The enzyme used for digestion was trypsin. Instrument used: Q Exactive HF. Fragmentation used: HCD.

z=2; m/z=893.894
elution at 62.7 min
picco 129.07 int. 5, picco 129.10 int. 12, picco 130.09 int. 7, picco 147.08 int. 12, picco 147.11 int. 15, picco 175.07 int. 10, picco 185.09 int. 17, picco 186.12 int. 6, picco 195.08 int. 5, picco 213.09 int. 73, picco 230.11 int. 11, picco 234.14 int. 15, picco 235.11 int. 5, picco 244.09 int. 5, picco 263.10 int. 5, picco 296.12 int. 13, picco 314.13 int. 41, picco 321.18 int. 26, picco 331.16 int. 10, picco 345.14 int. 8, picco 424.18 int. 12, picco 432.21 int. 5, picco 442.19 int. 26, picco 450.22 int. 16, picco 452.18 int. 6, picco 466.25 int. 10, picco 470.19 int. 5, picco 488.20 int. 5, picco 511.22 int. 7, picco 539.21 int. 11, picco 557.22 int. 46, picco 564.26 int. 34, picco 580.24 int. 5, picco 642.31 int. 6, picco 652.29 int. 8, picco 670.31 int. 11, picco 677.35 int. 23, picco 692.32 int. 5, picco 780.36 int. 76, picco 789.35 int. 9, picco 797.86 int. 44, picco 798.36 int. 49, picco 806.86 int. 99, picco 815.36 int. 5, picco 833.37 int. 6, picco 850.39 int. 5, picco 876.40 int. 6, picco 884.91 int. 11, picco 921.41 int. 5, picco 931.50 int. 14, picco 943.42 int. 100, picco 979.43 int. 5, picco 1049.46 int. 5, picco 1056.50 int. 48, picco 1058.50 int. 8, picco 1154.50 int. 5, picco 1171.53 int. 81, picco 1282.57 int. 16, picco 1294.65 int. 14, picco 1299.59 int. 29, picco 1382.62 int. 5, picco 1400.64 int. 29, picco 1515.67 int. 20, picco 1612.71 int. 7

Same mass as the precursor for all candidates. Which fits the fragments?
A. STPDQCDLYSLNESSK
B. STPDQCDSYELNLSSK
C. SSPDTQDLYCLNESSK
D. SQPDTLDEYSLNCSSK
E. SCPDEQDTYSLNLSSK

C - SSPDTQDLYCLNESSK. Ion matches (b and y): 7 for A, 4 for B, 18 for C, 7 for D and 4 for E.

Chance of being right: 99%
Fragment assignments:
mz,ion
129.10,y1-H2O
130.09,y1-NH3
147.08,a2
147.11,y1
175.07,b2
185.09,internal SP
213.09,internal PD
230.11,internal TQ
234.14,y2
244.09,internal QD
296.12,internal PDT-H2O
314.13,internal PDT
321.18,y3
345.14,internal DTQ
432.21,y4-H2O
442.19,internal PDTQ
450.22,y4
470.19,b5-H2O
488.20,b5
557.22,internal PDTQD
564.26,y5
670.31,internal PDTQDL
677.35,y6
692.32,y12-NH3(2+)
780.36,y7
797.86,y14-H2O(2+)
798.36,y14-H2O(2+) isotope
806.86,y14(2+)
850.39,y15(2+)
943.42,y8
1056.50,y9
1154.50,y10-NH3
1171.53,y10
1282.57,y11-NH3
1299.59,y11
1382.62,y12-H2O
1400.64,y12
1515.67,y13
1612.71,y14